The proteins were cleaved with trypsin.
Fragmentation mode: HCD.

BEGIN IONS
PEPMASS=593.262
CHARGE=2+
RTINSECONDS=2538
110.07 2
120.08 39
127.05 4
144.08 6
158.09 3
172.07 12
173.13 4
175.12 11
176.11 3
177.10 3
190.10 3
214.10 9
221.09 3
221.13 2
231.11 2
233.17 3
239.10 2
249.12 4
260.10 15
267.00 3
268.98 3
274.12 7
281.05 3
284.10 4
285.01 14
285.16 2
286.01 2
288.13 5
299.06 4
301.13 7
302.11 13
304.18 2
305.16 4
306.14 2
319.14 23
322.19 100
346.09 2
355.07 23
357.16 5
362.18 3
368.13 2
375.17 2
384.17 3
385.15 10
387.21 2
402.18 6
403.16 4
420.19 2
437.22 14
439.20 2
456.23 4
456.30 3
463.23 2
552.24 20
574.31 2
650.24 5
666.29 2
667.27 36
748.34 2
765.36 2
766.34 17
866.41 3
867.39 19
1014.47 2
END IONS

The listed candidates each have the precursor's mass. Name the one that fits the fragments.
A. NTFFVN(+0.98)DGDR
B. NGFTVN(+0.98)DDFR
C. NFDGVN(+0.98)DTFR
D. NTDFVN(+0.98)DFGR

Option B, NGFTVN(+0.98)DDFR.

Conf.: 99%
Assignments: 120.08 = imm. F | 144.08 = a2 | 158.09 = y1-NH3 | 172.07 = b2 | 175.12 = y1 | 221.13 = internal FT-CO | 231.11 = internal FT-H2O | 249.12 = internal FT | 288.13 = internal GFT-H2O | 301.13 = b3-H2O | 302.11 = b3-NH3 | 304.18 = y2-H2O | 305.16 = y2-NH3 | 306.14 = internal GFT | 319.14 = b3 | 322.19 = y2 | 346.09 = internal N(+0.98)DD | 402.18 = b4-H2O | 403.16 = b4-NH3 | 420.19 = b4 | 437.22 = y3 | 552.24 = y4 | 650.24 = y5-NH3 | 667.27 = y5 | 748.34 = y6-H2O | 766.34 = y6 | 867.39 = y7 | 1014.47 = y8